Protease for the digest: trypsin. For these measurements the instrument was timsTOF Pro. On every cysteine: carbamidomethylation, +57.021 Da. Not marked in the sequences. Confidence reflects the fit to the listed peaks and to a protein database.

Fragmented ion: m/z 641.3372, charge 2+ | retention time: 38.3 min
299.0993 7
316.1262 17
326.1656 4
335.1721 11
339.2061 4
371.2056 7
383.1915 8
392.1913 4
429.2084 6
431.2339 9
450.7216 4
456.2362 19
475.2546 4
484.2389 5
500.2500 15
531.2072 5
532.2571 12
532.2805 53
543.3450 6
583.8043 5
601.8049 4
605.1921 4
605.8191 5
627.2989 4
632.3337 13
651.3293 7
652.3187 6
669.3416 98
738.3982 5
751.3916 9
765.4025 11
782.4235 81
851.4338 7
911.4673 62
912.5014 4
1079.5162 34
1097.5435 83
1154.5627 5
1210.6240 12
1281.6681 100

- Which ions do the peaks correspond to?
  y(4) 431.2339 | y(5) +T 532.2805 | y(6) +H 669.3416 | y(6)^2 335.1721 | y(7) +L 782.4235 | y(8) +E 911.4673 | y(8)^2 456.2362 | y(9) +W 1097.5435 | y(10) +L 1210.6240 | y(10)^2 605.8191 | b(3) +ALW 371.2056 | b(4) +E 500.2500 | b(7) +LHT 851.4338 | y(6)-H2O 651.3293 | y(6)-NH3 652.3187 | y(6)-H2O^2 326.1656 | y(7)-NH3 765.4025 | prec-H2O^2 632.3337 | prec 1281.6681 | internal-WE 316.1262 | internal-LWE 429.2084

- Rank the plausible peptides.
  ALWELHTAANR
Conf.: almost certain, 99%